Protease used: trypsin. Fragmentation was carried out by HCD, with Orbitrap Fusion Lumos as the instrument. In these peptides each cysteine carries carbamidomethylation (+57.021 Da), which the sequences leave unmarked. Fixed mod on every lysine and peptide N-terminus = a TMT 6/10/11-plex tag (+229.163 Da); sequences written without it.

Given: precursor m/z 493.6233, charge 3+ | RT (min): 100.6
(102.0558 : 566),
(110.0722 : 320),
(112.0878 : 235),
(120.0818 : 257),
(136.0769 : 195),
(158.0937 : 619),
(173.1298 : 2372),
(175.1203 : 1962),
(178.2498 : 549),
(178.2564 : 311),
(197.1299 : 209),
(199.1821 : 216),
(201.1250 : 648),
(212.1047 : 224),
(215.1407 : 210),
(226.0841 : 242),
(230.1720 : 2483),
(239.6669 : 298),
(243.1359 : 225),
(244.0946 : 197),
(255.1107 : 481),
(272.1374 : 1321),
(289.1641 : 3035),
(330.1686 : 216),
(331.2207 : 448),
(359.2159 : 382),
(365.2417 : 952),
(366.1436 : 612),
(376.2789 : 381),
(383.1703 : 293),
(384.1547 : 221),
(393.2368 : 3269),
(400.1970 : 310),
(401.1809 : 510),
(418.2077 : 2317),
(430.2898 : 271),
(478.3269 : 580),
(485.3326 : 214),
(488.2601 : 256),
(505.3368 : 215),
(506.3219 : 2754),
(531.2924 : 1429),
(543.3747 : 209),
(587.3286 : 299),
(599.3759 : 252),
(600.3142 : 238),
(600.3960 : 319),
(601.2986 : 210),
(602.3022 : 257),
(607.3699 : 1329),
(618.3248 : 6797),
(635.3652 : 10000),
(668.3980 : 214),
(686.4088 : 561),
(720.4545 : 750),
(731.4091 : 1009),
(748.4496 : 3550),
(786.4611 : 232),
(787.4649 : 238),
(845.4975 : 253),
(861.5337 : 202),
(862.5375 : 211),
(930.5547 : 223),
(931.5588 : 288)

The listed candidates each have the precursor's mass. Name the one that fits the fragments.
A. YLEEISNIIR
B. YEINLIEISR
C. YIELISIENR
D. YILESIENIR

Option C. b and y ions matched: 4 for A, 3 for B, 11 for C and 6 for D.

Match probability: 99%
Peaks accounted for:
mz,ion
175.1203,y1
289.1641,y2
418.2077,y3
531.2924,y4
618.3248,y5
731.4091,y6
393.2368,b1
506.3219,b2
635.3652,b3
748.4496,b4
861.5337,b5
158.0937,y1-NH3
272.1374,y2-NH3
400.1970,y3-H2O
401.1809,y3-NH3
600.3142,y5-H2O
601.2986,y5-NH3
930.5547,b6-H2O
365.2417,a1
478.3269,a2
607.3699,a3
720.4545,a4
173.1298,internal IS-CO
201.1250,internal IS
215.1407,internal IE-CO
226.0841,internal EN-H2O
243.1359,internal IE
244.0946,internal EN
330.1686,internal SIE
102.0558,immonium E
112.0878,immonium R-NH3
136.0769,immonium Y
230.1720,cleaved tag
862.5375,b5 M+1